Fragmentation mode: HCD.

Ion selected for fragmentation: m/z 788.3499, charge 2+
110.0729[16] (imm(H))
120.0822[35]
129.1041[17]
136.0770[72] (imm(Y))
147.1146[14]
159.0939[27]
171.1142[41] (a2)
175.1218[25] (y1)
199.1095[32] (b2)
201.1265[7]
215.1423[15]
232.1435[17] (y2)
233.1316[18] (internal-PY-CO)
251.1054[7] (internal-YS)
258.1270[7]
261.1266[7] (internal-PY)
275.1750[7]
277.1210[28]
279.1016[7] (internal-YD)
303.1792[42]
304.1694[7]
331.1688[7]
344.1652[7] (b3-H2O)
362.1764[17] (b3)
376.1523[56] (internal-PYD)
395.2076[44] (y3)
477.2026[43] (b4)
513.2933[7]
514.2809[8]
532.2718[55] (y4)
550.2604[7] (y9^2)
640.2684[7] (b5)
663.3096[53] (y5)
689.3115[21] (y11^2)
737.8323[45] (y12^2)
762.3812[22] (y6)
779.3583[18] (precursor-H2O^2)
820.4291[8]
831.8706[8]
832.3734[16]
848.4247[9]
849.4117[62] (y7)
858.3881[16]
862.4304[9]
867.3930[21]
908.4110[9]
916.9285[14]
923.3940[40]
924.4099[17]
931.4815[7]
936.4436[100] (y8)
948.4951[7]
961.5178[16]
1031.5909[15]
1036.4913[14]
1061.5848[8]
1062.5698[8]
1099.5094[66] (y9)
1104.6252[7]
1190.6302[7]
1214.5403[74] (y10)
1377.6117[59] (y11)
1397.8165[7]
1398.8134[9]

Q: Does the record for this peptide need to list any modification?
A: Negative.

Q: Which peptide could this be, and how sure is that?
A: TPYDYSSVMHYGR, probability 99%

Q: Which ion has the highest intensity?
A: The peak at m/z 936.4436 is y8: the last 8 residues (SSVMHYGR), charge 1+.

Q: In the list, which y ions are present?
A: y1, y2, y3, y4, y5, y6, y7, y8, y9, y10, y11 and y12.

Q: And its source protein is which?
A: Astacin-like metalloendopeptidase (ASTL, Q6HA08), residues 228 to 240.

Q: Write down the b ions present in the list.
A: b2, b3, b4 and b5.